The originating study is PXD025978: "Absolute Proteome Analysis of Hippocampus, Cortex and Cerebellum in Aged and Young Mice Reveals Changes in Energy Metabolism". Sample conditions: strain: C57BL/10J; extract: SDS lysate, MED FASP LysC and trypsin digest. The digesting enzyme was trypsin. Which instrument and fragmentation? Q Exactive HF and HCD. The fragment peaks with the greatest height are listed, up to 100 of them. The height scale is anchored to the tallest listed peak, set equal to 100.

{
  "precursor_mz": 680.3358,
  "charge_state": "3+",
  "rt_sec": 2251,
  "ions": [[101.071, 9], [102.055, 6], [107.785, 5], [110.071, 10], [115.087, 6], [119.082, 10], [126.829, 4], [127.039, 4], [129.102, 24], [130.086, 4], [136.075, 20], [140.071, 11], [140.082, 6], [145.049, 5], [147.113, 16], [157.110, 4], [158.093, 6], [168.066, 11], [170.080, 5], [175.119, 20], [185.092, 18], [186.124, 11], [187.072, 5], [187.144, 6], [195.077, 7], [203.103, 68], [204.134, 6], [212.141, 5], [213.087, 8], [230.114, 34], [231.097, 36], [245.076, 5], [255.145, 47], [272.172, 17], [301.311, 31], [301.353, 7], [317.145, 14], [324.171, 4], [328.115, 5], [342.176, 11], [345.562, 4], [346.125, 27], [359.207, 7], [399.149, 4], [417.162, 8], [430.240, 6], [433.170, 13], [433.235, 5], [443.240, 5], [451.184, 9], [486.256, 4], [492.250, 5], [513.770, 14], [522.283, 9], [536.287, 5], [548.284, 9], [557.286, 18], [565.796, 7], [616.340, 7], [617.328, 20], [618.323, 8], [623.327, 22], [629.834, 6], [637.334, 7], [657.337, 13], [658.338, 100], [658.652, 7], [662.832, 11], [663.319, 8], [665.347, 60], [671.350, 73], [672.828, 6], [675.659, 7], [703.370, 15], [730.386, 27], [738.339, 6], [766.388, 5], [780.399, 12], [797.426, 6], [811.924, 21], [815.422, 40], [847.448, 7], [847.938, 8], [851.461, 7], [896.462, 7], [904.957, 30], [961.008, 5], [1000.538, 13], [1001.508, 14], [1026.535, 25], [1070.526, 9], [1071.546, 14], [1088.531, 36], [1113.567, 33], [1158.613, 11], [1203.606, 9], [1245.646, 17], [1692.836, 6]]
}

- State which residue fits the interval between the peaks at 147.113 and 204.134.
  Difference 57.021, in line with glycine (G) (residue mass 57.021).

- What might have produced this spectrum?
  TEDAYTISSAGKPTPSTQGK (high, 99%)

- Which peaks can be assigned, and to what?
  101.071: imm. Q
102.055: imm. E
129.102: y(1)-H2O
130.086: y(1)-NH3
136.075: imm. Y
147.113: y(1)
186.124: y(2)-H2O
203.103: a(2)
204.134: y(2)
213.087: b(2)-H2O
231.097: b(2)
317.145: int STQ
328.115: b(3)-H2O
346.125: b(3)
399.149: b(4)-H2O
417.162: b(4)
433.235: y(4)
451.184: int DAYT
536.287: y(11)²⁺
617.328: y(6)
623.327: y(13)²⁺
671.350: y(14)-NH3²⁺
730.386: y(15)²⁺
797.426: y(8)-H2O
811.924: y(16)²⁺
815.422: y(8)
847.448: y(17)²⁺
904.957: y(18)²⁺
1000.538: y(10)
1158.613: y(12)
1245.646: y(13)

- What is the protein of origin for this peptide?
  Girdin (Ccdc88a, Q5SNZ0), residues 1763 to 1782 (not unique: other genes encoding it, 1).